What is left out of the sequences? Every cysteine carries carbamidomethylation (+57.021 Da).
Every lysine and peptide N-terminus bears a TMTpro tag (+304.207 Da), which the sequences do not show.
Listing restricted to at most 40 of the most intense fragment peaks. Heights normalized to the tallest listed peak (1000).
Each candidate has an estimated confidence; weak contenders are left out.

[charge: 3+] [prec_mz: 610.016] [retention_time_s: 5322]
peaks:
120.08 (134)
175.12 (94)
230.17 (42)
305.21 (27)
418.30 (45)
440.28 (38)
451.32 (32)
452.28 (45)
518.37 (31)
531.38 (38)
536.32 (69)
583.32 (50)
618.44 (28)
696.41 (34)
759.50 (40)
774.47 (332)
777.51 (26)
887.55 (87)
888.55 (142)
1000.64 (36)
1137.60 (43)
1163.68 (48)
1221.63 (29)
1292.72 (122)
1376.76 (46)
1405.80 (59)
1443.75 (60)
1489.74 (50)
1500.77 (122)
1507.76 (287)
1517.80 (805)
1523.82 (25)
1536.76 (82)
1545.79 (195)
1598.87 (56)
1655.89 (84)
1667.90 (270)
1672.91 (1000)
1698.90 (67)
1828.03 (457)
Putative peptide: ATLTQM[+15.9949]LNVIFTR
Confidence: 90%
Explained intensity: 20% | Bond coverage: 4 of 12 | Taxon: Rattus norvegicus | Measured neutral mass: 1827.026 Da
Marked peaks:
m/z 1828.03: precursor+
m/z 120.08: immonium F
m/z 1292.72: b9+
m/z 175.12: y1+
m/z 536.32: y4+
m/z 1405.80: b10+
m/z 1137.60: y9+
m/z 1221.63: y10-NH3+
m/z 305.21: intact tag

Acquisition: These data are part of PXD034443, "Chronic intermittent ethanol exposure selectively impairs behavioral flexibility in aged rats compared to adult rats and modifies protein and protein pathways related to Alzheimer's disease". The biological material was derived from Rattus norvegicus. Sample details: material: hippocampus; time: young adult (8 weeks old at start); tmt mix: ethanol gavage and water gavage rats; fraction: 10. The proteins had been digested by trypsin. Instrument = Q Exactive HF.